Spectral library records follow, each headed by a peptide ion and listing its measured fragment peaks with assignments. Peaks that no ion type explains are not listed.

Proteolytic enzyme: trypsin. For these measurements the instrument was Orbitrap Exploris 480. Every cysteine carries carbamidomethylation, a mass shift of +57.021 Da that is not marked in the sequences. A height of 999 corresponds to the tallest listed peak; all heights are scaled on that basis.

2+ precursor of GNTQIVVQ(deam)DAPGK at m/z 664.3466
172.072;284 b2 | 204.134;176 y2 | 230.113;333 internal-TQ | 273.119;200 b3 | 301.186;999 y3
372.224;216 y4 | 383.165;164 b4-H2O | 616.294;257 y6 | 715.359;250 y7 | 814.431;766 y8
927.506;465 y9
Estimated probability: 98%

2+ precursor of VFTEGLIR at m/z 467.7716
120.081;999 imm(F) | 219.149;512 a2 | 458.309;448 y4 | 587.353;218 y5 | 688.398;965 y6
835.475;324 y7
Estimated probability: 99%

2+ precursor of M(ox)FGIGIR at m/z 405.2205
120.081;399 imm(F) | 267.117;513 a2 | 345.226;561 y3 | 515.328;999 y5 | 662.399;447 y6
Estimated probability: 99%